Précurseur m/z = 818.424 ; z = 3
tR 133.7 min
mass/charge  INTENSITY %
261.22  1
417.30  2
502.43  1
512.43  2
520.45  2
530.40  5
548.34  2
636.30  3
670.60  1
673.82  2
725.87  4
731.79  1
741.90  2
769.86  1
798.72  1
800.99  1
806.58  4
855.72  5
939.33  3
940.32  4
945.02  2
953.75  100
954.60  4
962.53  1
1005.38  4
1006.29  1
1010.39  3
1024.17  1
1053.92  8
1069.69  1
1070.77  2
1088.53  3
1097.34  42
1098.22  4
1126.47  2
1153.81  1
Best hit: IC[Carbamidomethyl]ANVPAQIAC[Carbamidomethyl]ITALNEGLEAPK
Probability: 40%
Also possible: anything else, 60%
Observed mass: 2452.250 Da
Identified fragments: {"1005.38": "b19++"}

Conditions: The origin of the sample is Staphylococcus aureus subsp. aureus str. Newman. The digest was prepared with trypsin. Precursors were fragmented using CID. Expect fragment mass errors of up to 0.5 m/z.